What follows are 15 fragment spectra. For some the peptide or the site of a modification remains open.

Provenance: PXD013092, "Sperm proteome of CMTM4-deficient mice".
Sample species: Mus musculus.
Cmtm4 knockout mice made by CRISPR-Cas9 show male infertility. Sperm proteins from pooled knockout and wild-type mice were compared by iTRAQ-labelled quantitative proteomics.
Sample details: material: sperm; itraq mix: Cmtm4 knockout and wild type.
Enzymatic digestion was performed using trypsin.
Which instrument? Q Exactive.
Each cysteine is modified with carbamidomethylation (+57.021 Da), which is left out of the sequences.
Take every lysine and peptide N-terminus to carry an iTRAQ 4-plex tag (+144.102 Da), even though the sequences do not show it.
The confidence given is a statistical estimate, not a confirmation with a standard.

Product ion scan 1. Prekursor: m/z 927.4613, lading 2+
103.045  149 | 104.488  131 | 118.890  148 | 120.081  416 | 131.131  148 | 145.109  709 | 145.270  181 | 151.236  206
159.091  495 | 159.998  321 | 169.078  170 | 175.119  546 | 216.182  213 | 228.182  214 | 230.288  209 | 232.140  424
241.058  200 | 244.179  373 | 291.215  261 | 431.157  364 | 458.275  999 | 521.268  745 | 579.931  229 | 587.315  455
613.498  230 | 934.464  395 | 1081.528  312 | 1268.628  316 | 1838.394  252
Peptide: VVDEWFALNDTTSGR [secure]
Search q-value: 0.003
Marked peaks: 458.275 b3; 521.268 y5; 145.109 tag ion; 175.119 y1; 159.091 Imm-W; 587.315 b4; 232.140 y2; 120.081 Imm-F; 934.464 y9; 244.179 b1; 431.157 internal DEW; 1081.528 y10; 216.182 a1

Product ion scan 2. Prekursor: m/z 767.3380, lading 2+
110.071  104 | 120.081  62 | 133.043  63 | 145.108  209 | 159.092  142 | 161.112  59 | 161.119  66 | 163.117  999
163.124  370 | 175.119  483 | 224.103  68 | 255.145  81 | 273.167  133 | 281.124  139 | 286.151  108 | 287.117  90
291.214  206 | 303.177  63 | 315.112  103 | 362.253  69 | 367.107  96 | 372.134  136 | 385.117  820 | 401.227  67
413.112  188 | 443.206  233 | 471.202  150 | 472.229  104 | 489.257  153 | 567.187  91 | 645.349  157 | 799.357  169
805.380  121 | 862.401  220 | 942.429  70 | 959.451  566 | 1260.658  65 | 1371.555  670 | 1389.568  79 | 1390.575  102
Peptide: no confident match

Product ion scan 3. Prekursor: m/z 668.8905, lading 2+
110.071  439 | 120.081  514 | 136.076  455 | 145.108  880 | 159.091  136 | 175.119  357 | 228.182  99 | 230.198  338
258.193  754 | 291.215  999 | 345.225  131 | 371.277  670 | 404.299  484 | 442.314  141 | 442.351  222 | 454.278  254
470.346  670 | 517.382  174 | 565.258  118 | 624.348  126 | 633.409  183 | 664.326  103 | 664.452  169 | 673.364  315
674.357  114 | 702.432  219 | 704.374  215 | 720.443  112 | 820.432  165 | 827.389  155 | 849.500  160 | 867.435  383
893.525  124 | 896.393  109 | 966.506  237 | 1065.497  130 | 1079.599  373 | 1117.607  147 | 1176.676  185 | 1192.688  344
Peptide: LLVTMATGDK [favoured]
Marked peaks: 291.215 y1; 145.108 tag ion; 258.193 b1; 371.277 b2; 470.346 b3; 867.435 y7; 230.198 a1; 966.506 y8; 442.351 a3; 702.432 b5

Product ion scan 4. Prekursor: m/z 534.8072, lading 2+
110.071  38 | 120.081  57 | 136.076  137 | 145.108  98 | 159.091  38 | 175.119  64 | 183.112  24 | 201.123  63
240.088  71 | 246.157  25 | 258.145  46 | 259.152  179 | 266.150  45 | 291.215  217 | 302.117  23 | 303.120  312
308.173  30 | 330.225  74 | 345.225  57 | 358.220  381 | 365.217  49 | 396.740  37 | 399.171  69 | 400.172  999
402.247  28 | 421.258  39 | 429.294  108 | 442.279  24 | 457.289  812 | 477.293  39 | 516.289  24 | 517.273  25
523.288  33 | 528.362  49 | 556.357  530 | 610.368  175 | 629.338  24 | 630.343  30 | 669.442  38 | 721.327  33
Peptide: unassigned

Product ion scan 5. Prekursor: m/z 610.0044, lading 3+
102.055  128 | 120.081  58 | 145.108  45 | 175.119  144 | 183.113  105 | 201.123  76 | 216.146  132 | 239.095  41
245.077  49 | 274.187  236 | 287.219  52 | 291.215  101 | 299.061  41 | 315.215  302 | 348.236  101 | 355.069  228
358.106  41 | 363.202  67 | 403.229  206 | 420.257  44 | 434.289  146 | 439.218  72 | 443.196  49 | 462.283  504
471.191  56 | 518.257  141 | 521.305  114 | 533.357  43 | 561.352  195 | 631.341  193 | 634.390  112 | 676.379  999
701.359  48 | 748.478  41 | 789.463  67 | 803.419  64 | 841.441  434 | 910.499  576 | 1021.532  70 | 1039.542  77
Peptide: none found

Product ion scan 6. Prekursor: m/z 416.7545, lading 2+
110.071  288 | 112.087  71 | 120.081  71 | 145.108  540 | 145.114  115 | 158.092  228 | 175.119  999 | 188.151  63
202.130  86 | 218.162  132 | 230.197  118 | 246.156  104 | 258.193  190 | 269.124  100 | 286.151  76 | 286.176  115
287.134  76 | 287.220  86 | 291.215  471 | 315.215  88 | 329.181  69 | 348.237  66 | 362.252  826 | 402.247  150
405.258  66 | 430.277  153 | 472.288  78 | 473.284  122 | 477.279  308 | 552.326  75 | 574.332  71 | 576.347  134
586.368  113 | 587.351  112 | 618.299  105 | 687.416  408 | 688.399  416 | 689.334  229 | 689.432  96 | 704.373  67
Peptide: no confident match

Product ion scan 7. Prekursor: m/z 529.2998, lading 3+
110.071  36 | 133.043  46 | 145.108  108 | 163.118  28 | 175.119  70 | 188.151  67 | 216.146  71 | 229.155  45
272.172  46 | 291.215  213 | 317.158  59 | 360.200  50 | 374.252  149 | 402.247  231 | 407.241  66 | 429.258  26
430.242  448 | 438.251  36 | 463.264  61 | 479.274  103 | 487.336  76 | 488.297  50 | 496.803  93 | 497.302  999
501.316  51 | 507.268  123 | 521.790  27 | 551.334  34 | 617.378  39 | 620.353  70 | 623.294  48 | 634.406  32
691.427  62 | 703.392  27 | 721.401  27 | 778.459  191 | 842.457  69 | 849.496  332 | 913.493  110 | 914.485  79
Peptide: not identified

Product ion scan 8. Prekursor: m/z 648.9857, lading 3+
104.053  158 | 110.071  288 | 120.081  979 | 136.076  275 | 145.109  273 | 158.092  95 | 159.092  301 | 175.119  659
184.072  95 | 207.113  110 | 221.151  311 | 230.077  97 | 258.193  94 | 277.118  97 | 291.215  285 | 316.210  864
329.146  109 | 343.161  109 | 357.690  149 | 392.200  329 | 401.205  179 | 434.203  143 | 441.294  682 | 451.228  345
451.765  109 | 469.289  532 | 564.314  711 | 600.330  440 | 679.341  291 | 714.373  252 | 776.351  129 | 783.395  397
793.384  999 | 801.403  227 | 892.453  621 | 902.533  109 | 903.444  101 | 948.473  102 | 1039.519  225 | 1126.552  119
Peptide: none found

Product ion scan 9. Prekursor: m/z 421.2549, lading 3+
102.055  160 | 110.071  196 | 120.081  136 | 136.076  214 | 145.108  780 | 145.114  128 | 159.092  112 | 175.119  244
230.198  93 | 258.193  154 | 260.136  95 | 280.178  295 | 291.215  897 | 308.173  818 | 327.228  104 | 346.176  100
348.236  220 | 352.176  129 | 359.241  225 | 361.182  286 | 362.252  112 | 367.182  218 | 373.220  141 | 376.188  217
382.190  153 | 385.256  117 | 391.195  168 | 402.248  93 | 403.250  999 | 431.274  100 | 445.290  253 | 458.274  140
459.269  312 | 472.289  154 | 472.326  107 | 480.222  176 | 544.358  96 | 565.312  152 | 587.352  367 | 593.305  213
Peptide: unidentified

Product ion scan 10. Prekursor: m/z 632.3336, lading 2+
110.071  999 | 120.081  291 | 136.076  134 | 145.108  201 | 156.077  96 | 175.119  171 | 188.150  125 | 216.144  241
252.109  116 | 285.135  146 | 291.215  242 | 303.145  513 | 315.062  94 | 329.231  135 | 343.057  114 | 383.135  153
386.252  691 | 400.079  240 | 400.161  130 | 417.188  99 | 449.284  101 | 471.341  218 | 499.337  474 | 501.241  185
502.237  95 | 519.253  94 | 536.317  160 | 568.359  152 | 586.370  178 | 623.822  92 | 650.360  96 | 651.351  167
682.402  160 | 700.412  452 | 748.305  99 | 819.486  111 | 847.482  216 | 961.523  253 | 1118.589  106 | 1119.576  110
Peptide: not identified

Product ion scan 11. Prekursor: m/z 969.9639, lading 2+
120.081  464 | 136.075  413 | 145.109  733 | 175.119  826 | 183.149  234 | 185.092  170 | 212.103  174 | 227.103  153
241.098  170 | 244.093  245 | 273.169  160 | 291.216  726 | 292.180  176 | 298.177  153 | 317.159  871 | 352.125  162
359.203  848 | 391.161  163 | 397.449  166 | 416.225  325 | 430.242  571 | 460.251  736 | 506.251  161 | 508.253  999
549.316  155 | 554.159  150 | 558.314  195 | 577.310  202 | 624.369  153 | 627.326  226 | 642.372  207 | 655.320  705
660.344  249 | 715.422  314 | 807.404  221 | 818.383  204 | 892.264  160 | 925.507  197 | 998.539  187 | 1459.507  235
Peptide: unidentified

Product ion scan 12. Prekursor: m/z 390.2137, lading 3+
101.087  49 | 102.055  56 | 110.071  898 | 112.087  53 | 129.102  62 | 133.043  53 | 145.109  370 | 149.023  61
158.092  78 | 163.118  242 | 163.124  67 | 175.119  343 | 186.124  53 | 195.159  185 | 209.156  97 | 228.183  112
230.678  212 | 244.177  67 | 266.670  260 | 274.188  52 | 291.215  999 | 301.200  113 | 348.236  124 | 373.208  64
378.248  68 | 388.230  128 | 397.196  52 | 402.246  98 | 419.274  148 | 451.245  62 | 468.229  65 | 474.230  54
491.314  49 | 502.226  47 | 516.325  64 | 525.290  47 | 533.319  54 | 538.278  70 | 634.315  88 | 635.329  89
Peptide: HDQGAPAGK [favoured]
Marked peaks: 291.215 y1; 110.071 Imm-H; 145.109 tag ion; 419.274 y3; 348.236 y2; 402.246 y3-NH3; 516.325 y4; 274.188 y1-NH3; 397.196 b2

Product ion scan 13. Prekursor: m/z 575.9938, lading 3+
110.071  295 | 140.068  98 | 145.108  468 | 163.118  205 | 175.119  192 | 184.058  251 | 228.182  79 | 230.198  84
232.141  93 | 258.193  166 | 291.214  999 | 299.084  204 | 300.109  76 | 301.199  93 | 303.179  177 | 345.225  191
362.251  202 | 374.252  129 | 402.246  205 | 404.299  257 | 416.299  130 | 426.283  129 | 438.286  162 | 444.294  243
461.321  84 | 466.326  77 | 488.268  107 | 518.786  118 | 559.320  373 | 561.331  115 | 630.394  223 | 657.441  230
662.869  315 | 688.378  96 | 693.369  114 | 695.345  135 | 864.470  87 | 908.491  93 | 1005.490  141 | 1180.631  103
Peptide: SAVPASPARDPELK [favoured]
Marked peaks: 291.214 y1; 145.108 tag ion; 662.869 y11++; 404.299 y2; 630.394 y4; 402.246 b3; 303.179 b2; 374.252 a3; 232.141 b1

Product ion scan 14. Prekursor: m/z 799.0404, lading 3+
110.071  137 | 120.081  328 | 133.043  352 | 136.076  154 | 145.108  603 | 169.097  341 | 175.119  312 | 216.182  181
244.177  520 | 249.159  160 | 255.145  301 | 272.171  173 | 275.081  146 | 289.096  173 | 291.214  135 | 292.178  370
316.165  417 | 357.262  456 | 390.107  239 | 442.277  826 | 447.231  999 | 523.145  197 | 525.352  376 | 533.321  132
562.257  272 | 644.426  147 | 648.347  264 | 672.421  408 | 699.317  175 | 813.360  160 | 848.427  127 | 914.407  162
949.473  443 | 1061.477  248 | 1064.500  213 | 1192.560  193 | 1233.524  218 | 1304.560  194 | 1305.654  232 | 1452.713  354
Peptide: no peptide assigned

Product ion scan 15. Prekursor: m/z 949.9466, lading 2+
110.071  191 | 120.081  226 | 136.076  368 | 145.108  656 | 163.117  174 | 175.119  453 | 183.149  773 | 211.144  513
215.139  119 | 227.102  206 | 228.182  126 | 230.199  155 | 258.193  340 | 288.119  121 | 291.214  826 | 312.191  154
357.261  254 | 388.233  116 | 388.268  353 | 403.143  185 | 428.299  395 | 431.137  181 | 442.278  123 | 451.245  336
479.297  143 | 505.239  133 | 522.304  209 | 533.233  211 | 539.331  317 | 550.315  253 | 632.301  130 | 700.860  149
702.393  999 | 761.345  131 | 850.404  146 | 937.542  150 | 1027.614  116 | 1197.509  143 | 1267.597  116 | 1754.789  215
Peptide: no reliable match